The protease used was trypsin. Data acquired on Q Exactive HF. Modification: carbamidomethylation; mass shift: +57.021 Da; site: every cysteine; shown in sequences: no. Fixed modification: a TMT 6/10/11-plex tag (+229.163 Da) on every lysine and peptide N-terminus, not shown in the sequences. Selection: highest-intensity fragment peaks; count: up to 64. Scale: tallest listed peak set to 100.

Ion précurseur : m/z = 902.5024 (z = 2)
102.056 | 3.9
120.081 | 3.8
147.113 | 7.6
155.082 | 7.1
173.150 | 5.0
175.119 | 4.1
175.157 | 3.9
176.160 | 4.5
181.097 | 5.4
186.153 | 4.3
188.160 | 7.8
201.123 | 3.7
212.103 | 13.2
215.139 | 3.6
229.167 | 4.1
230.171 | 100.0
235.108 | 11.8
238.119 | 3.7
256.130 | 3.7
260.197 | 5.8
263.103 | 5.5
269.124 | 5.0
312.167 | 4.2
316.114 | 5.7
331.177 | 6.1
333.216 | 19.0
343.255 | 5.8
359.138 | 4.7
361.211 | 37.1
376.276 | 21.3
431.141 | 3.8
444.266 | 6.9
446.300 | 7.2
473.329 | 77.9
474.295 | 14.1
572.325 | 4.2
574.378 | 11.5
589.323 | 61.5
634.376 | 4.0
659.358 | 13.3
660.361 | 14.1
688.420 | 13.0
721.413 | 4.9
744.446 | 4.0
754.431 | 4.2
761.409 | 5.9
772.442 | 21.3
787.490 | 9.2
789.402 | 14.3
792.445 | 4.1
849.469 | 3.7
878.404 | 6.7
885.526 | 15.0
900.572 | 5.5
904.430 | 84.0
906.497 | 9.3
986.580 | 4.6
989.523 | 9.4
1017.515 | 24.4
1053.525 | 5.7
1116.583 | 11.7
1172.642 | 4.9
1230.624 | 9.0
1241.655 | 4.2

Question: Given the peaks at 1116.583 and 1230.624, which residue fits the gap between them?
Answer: Gap: 114.041 | Match: asparagine (N) | Residue mass: 114.043

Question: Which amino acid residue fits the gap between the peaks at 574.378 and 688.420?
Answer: The match is asparagine (N): gap 114.042, residue mass 114.043.

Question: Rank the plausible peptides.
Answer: {"MLDAEDIVNTPK": "99%"}

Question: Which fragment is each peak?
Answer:
- immonium E, 102.056
- cleaved tag, 230.171
- internal-DAE, 316.114
- a1, 333.216
- b1, 361.211
- y1, 376.276
- internal-DAED, 431.141
- a2, 446.300
- y2, 473.329
- b2, 474.295
- y3, 574.378
- b3, 589.323
- b4, 660.361
- y4, 688.420
- a5, 761.409
- y5, 787.490
- b5, 789.402
- y6, 900.572
- b6, 904.430
- a7, 989.523
- b7, 1017.515
- b8, 1116.583
- b9, 1230.624